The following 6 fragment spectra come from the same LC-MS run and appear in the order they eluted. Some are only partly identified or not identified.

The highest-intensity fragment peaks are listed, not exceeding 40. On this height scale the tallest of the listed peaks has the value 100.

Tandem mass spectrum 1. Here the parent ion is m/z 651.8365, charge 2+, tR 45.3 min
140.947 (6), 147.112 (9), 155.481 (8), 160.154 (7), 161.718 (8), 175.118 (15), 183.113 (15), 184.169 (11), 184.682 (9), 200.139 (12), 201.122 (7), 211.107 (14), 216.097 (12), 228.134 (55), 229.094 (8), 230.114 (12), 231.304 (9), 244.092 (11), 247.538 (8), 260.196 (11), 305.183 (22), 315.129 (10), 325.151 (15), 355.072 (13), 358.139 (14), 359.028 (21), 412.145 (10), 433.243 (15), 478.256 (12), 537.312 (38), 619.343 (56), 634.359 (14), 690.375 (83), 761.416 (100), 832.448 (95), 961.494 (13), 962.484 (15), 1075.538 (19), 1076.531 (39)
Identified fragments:
* 147.112 = y1
* 200.139 = a2
* 201.122 = y2-NH3
* 211.107 = b2-NH3
* 216.097 = int. QS
* 228.134 = b2
* 229.094 = int. NN
* 230.114 = int. AAS
* 244.092 = int. NE
* 305.183 = y3
* 315.129 = int. NEA
* 325.151 = b3-NH3
* 358.139 = int. NNE
* 433.243 = y4
* 619.343 = y6
* 690.375 = y7
* 761.416 = y8
* 832.448 = y9
* 961.494 = y10
* 1075.538 = y11
Peptide call: LNNEAAASVQSAK
How sure: near certain
Error: +0.7 ppm
Explained intensity: 68%
Cleavages seen: 9 of 12
Protein match: Uncharacterized protein (B9G79_01135, A0A1Z3N466)
Observed mass: 1301.658 Da
Residues whose order the peaks leave open: L1-N2, S8-V9, S11-A12

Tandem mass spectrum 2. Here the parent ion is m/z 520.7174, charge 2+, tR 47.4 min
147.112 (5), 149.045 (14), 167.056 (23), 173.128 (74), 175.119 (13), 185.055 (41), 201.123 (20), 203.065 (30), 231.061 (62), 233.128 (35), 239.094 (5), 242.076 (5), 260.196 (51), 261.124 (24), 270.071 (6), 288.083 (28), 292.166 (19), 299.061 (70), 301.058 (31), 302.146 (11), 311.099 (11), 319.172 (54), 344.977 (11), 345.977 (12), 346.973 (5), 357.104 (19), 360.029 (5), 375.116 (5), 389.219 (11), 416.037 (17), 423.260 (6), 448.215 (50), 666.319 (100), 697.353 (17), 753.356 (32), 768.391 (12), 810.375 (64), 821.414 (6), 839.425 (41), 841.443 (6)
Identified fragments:
* 175.119 = y1
* 203.065 = a2
* 231.061 = b2
* 270.071 = b3-H2O
* 288.083 = b3
* 302.146 = y3-NH3
* 319.172 = y3
* 357.104 = b4-H2O
* 375.116 = b4
* 448.215 = y4
* 666.319 = y6
* 753.356 = y7
* 810.375 = y8
Peptide call: DDGSFAEGSR
How sure: near certain
Error: -0.4 ppm
Explained intensity: 45%
Cleavages seen: 6 of 9
Protein match: Phenylalanine--tRNA ligase beta subunit (pheT, Q6MMJ1)
Observed mass: 1039.420 Da
Residues whose order the peaks leave open: F5-A6, G8-S9

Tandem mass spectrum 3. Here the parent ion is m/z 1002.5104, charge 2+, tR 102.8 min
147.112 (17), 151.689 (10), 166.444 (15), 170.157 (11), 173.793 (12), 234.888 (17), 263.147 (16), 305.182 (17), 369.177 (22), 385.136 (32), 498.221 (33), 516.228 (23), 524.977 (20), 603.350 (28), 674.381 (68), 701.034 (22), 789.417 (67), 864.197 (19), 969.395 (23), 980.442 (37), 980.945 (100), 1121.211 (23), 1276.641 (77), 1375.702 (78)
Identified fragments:
* 147.112 = y1
* 305.182 = y3
* 498.221 = b5-H2O
* 516.228 = b5
* 603.350 = y6
* 674.381 = y7
* 789.417 = y8
* 1276.641 = y13
* 1375.702 = y14
Peptide call: IEDGTIVTSDIADAAINSAK
How sure: very likely
Error: +0.2 ppm
Explained intensity: 52%
Cleavages seen: 8 of 19
Protein match: Cell wall surface anchor family protein (Bd2872, Q6MJA9)
Observed mass: 2003.006 Da
Residues whose order the peaks leave open: I1-T5, T8-A12, A15-N17, S18-A19

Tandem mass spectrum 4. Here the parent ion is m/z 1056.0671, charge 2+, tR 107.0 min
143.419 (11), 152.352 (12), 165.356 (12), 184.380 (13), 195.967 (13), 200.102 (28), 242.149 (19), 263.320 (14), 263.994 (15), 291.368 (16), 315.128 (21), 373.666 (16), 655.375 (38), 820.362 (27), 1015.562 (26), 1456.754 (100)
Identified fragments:
* 200.102 = b2
* 315.128 = b3
* 655.375 = b6
* 1456.754 = y14
Peptide call: AQDVKLPELGEGVTEGELVK
How sure: toss-up
Observed mass: 2110.120 Da

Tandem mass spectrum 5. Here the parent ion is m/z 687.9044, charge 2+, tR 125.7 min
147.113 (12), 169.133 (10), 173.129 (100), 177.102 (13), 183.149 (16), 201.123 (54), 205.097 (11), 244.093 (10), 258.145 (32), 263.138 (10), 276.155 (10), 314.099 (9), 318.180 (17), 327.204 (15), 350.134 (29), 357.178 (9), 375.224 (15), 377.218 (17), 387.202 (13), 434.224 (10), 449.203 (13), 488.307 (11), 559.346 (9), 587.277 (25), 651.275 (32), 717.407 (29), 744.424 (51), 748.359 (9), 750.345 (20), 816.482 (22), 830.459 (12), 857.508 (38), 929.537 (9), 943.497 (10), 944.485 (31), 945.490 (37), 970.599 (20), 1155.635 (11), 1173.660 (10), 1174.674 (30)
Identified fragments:
* 147.113 = y1
* 173.129 = a2
* 177.102 = int. GF-CO
* 201.123 = b2
* 205.097 = int. GF
* 258.145 = b3
* 276.155 = y2
* 318.180 = int. IGF
* 375.224 = y3
* 387.202 = b4-H2O
* 488.307 = y4
* 559.346 = y5
* 744.424 = y7
* 857.508 = y8
* 970.599 = y9
* 1174.674 = y11
Peptide call: SIGFLLGQAIVEK
How sure: near certain
Error: +1.7 ppm
Explained intensity: 52%
Cleavages seen: 10 of 12
Protein match: Transcriptional regulator, MarR family (Bd1451, Q6MN15)
Observed mass: 1373.794 Da
Residues whose order the peaks leave open: S1-I2, G7-Q8

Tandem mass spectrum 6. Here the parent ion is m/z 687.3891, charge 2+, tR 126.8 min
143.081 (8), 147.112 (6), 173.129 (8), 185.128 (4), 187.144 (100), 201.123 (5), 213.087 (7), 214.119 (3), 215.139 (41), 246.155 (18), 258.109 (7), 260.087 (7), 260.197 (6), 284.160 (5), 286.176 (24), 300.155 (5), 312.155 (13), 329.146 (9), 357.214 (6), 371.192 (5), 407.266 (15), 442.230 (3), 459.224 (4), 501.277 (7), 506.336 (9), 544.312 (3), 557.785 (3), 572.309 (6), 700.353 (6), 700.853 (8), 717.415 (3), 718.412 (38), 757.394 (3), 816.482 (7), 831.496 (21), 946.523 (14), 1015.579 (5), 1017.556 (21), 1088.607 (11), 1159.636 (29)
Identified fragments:
* 143.081 = int. AA
* 147.112 = y1
* 185.128 = int. IA
* 187.144 = a2
* 213.087 = int. PD
* 214.119 = int. AAA
* 215.139 = b2
* 258.109 = int. AAD
* 260.197 = y2
* 286.176 = b3
* 300.155 = int. ADL
* 312.155 = int. PDV
* 329.146 = int. AAAD
* 357.214 = b4
* 371.192 = int. AADL
* 407.266 = y3
* 459.224 = int. PDVF
* 506.336 = y4
* 572.309 = int. PDVFL
* 718.412 = y6
* 831.496 = y7
* 946.523 = y8
* 1017.556 = y9
* 1088.607 = y10
* 1159.636 = y11
Peptide call: TIAAADLPDVFLK
How sure: near certain
Error: +2.5 ppm
Explained intensity: 82%
Cleavages seen: 10 of 12
Protein match: Cell wall surface anchor family protein (Bd0884, Q6MPH0)
Observed mass: 1372.764 Da
Residues whose order the peaks leave open: T1-I2, P8-D9

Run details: Sample details: organism: Bdellovibrio bacteriovorus; material: cells; extract: whole cell extract; method: Q Exactive, HCD, 120 min gradient. The sample was digested using trypsin. Fragmentation: HCD.